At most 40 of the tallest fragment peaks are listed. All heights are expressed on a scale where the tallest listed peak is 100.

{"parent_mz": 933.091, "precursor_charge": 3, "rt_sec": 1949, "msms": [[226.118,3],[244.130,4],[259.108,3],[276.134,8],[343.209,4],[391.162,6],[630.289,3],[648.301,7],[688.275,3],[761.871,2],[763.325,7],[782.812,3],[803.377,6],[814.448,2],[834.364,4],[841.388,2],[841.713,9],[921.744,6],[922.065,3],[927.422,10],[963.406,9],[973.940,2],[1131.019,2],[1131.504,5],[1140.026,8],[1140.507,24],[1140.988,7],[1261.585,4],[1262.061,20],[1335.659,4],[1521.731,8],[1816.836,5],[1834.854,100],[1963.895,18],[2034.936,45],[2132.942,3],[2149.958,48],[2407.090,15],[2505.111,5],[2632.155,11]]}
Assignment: FQDKEDAEPSEGEASSFEEVSRPAR (fairly high, 90%)
Mods: none
Share of listed intensity explained: 78%
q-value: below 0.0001
Protein: Coronin (SMACR_02227, A0A8S8ZN49)
Residues: 471-495
Stretches of unproven order: F1-Q2, K4-E5, P9-E11, G12-E13, A14-E18, E19-R22, P23-R25
Assignments: 343.21 = y3, 814.45 = y7, 1335.66 = y12, 1521.73 = y14, 1834.85 = y17, 1963.90 = y18, 2034.94 = y19, 2149.96 = y20, 2407.09 = y22, 276.13 = b2, 391.16 = b3, 648.30 = b5, 763.33 = b6, 834.36 = b7, 963.41 = b8, 1816.84 = y17-H2O, 973.94 = y18-NH3(2+), 2132.94 = y20-NH3, 1131.50 = y21-NH3(2+), 2505.11 = y23-NH3, 2632.16 = y24-H2O, 259.11 = b2-NH3, 630.29 = b5-H2O, 1140.99 = b21-H2O(2+), 927.42 = precursor-NH3(3+), 244.13 = int DK

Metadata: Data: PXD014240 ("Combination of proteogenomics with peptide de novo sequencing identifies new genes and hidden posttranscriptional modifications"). Organism(s): Sordaria macrospora. Conditions of this sample: strain: R19027 (wild type); genotype: wild type; genome: PRJNA391581; material: mycelium; time: 7 days; medium: BMM liquid medium; method: trypsin digestion, pH 8. Proteins were subjected to digestion with trypsin.